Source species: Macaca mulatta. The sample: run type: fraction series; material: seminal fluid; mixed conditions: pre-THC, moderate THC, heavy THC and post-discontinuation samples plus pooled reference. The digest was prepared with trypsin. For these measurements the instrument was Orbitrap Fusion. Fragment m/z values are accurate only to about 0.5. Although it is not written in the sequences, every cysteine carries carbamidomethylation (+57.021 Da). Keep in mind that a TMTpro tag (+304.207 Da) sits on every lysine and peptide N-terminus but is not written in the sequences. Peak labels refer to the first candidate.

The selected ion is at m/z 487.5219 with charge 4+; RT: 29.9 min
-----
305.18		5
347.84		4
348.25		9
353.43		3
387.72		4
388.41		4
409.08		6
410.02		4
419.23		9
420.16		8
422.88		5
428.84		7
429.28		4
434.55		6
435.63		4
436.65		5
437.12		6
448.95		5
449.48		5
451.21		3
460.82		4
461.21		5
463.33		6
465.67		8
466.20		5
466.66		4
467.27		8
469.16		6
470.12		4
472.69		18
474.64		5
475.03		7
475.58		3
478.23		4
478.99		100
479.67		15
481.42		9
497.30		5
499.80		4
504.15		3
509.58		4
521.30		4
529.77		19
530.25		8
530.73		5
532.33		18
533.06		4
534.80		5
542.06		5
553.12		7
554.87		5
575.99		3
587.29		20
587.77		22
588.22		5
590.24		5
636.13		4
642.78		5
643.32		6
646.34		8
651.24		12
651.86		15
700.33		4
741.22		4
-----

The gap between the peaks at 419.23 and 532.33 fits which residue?
The difference is 113.10, which corresponds to leucine or isoleucine (L/I), residue mass 113.08.

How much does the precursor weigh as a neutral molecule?
By the relation M = (m/z − 1.00728) × 4, M is 1946.058 Da.

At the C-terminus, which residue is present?
K = lysine.

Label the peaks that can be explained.
451.21 [y(1)]; 529.77 [y(6) 2+]; 587.77 [y(7) 2+]; 651.24 [y(8) 2+]; 472.69 [y(9) 3+]; 419.23 [b(1)]; 532.33 [b(2)]; 646.34 [b(3)]

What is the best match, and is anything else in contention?
* NLNQDQEHGRK (prob. 99%)

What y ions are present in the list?
y1, y6, y7, y8 and y9.

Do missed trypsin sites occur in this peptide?
No cut occurred after R10, so the count is 1.

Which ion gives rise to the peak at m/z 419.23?
The ion b(1) gives the peak at m/z 419.23; it corresponds to the first residue (N), charge 1+.